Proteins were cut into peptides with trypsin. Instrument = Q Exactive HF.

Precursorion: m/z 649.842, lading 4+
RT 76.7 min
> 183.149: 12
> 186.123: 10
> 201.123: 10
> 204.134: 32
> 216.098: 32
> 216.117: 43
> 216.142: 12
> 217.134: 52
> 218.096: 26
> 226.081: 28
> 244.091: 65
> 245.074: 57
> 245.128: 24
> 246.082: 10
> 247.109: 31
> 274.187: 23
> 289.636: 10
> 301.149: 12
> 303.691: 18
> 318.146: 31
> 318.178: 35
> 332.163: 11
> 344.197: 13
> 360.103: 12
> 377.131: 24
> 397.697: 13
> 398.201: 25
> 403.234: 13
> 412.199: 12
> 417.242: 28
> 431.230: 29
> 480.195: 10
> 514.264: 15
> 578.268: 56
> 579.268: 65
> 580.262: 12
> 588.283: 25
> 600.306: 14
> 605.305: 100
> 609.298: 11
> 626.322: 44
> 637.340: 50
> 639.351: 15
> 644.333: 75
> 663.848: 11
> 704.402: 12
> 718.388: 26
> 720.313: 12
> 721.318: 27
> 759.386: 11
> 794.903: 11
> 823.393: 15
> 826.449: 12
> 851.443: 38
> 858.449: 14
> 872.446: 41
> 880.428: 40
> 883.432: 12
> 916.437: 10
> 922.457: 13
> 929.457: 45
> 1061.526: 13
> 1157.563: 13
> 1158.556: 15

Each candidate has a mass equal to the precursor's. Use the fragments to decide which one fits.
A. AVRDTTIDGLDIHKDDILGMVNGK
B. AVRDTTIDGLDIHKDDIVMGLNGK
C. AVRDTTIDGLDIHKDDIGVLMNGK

Which one? A, AVRDTTIDGLDIHKDDILGMVNGK. Counting the matched b and y ions gives 12 for A, 10 for B and 10 for C.

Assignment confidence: 0.99
Peak annotations: 605.305 [y6], 644.333 [b6], 929.457 [b9], 626.322 [b6-H2O], 872.446 [b8], 318.178 [y3], 204.134 [y2], 417.242 [y4], 718.388 [y7], 588.283 [y6-NH3], 1061.526 [y10], 1157.563 [b11], 883.432 [b16++], 301.149 [y3-NH3], 663.848 [y12++], 186.123 [y2-H2O]
Probable second peptide in the scan: VM(ox)ALM(ox)PFVNED (2+), giving 247.109 [b2], 318.146 [b3], 377.131 [y3], 431.230 [b4], 578.268 [b5], 720.313 [y6]